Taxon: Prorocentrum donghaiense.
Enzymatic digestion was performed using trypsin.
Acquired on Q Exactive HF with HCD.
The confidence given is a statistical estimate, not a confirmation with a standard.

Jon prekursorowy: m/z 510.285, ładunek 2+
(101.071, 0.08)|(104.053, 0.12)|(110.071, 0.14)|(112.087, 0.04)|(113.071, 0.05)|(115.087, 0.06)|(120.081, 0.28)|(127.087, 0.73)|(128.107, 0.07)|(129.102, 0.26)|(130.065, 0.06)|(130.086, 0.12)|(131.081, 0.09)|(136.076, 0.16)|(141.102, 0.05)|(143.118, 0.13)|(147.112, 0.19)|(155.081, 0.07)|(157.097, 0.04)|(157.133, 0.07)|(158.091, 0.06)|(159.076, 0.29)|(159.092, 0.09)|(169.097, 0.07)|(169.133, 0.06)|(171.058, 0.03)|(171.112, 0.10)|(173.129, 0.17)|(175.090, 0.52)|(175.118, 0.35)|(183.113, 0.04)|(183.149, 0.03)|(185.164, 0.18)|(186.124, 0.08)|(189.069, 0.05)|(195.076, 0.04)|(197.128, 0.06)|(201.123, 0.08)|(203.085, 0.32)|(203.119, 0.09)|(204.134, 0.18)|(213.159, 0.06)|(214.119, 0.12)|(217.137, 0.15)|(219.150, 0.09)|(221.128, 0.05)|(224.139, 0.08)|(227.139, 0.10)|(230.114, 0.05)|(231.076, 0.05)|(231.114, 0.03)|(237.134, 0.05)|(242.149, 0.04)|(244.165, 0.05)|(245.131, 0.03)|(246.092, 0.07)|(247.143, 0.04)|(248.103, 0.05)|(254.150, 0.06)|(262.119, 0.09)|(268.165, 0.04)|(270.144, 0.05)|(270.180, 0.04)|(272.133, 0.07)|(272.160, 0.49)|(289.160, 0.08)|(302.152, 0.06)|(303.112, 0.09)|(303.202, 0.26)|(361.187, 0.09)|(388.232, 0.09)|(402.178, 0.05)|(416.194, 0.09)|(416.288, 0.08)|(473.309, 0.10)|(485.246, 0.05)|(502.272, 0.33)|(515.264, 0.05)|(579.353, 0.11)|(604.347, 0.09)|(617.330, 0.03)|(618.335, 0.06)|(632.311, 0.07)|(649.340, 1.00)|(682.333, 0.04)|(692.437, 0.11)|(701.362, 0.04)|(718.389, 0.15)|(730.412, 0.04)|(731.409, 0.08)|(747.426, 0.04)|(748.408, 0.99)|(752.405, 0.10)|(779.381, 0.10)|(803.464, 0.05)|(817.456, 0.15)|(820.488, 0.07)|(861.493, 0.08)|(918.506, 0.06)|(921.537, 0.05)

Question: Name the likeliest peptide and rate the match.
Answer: TGIVFNVNR
Probability: 99%

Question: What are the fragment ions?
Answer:
- 649.340: y5+
- 748.408: y6+
- 272.160: b3+
- 175.118: y1+
- 502.272: y4+
- 159.076: b2+
- 120.081: imm F
- 388.232: y3+
- 361.187: int(VFN)
- 131.081: a2+
- 289.160: y2+
- 731.409: b7+
- 861.493: y7+
- 272.133: y2-NH3+
- 632.311: y5-NH3+
- 158.091: y1-NH3+
- 918.506: y8+
- 254.150: b3-H2O+
- 244.165: a3+
- 485.246: y4-NH3+
- 112.087: imm R-NH3
- 270.180: int(GIV)

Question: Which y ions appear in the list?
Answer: y1, y2, y3, y4, y5, y6, y7 and y8.

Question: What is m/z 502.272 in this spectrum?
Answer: The ion observed at m/z 502.272 is y4+. It represents the last 4 residues (NVNR), charge 1+.

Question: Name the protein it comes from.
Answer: Ribosomal protein L21 (PCOR1329_LOCUS34078, A0ABN9SZZ1, Prorocentrum cordatum), residues 65 to 73; number of other genes with the same peptide: 1.

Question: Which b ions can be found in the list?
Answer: b2, b3 and b7.